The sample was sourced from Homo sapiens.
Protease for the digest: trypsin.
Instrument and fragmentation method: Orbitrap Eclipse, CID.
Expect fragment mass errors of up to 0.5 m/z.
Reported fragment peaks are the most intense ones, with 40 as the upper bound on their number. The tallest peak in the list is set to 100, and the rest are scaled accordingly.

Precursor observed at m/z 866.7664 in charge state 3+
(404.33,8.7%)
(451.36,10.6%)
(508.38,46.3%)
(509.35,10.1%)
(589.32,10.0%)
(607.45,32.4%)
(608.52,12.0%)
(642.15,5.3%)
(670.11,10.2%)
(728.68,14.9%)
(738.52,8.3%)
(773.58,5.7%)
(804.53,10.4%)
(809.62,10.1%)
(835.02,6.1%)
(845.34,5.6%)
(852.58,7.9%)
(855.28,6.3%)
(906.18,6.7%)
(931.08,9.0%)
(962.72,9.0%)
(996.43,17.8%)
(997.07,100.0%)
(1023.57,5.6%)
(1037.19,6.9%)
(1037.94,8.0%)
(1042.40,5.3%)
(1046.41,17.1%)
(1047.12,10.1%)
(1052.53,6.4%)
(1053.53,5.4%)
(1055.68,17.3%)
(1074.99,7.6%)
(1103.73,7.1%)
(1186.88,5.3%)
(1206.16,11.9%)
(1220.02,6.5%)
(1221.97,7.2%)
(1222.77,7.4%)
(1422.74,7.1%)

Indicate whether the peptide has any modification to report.
Yes, list a TMTpro tag on the N-terminus, carbamidomethylation on C11 and a TMTpro tag on K19.

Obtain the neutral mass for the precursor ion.
Applying (m/z − 1.00728) × 3 yields 2597.277 Da.

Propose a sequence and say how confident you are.
(tmtpro)-VTAGDMGSYTC(cam)VAENMVGK(tmtpro)
Reliability: 0.99

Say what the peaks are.
508.38: y2, 607.45: y3, 996.43: b16^2+, 1046.41: b17^2+, 608.52: y3 13C, 451.36: y1, 509.35: y2 13C, 809.62: b13^2+, 931.08: b15^2+, 404.33: b1, 738.52: y4, 852.58: y5, 1074.99: b18^2+, 1037.19: b17-H2O^2+, 1052.53: y7, 1023.57: b8, 1053.53: y7 13C

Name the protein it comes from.
Roundabout homolog 1 (ROBO1, Q9Y6N7), residues 320 to 338.